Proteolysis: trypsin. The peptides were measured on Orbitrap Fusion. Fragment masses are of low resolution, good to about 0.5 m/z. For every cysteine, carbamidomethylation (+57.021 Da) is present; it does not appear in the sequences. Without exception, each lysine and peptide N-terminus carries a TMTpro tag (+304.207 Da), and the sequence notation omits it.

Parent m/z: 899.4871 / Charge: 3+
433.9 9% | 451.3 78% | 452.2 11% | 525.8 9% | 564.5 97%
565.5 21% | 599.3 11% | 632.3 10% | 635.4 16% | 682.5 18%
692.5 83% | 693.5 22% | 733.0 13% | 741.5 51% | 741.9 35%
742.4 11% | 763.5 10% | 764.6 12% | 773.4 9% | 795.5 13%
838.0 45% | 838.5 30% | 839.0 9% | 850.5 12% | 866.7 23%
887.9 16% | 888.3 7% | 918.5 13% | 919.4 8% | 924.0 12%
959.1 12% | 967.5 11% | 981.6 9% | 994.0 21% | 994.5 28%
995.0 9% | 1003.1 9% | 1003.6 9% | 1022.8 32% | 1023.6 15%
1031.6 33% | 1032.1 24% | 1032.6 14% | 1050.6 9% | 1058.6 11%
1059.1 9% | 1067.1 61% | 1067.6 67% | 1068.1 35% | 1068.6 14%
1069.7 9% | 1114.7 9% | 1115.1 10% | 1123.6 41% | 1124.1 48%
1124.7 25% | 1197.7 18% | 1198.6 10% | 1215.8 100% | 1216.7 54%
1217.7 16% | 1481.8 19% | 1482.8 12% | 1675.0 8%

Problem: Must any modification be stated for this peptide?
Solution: Negative.

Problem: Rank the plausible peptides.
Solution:
1) TLYLADSFPTNFGDSAGALK, 99%

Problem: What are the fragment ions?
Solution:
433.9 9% ? | 451.3 78% y1 | 452.2 11% y1 13C | 525.8 9% ? | 564.5 97% y2
565.5 21% y2 13C | 599.3 11% ? | 632.3 10% ? | 635.4 16% y3 | 682.5 18% b3
692.5 83% y4 | 693.5 22% y4 13C | 733.0 13% ? | 741.5 51% y12++ | 741.9 35% ?
742.4 11% ? | 763.5 10% y5 | 764.6 12% b11++ | 773.4 9% ? | 795.5 13% b4
838.0 45% b12++ | 838.5 30% ? | 839.0 9% ? | 850.5 12% y6 | 866.7 23% b5 or b13++
887.9 16% ? | 888.3 7% ? | 918.5 13% ? | 919.4 8% ? | 924.0 12% b14++
959.1 12% ? | 967.5 11% b15++ | 981.6 9% b6 | 994.0 21% ? | 994.5 28% ?
995.0 9% ? | 1003.1 9% b16++ | 1003.6 9% ? | 1022.8 32% y8 | 1023.6 15% y8 13C
1031.6 33% b17++ | 1032.1 24% ? | 1032.6 14% ? | 1050.6 9% b7-H2O | 1058.6 11% ?
1059.1 9% ? | 1067.1 61% b18++ | 1067.6 67% ? | 1068.1 35% ? | 1068.6 14% ?
1069.7 9% ? | 1114.7 9% b19-H2O++ | 1115.1 10% ? | 1123.6 41% b19++ | 1124.1 48% ?
1124.7 25% ? | 1197.7 18% b8-H2O | 1198.6 10% b8-H2O 13C | 1215.8 100% b8 | 1216.7 54% b8 13C
1217.7 16% ? | 1481.8 19% y12 | 1482.8 12% y12 13C | 1675.0 8% b12

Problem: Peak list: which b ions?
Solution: b3, b4, b6, b8, b11, b12, b14, b15, b16, b17, b18 and b19.

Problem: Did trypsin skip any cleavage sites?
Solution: No missed sites.

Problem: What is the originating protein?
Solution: Serpin family A member 5 (SERPINA5, A0A5F8AF89), residues 254 to 273; number of other genes with the same peptide: 2.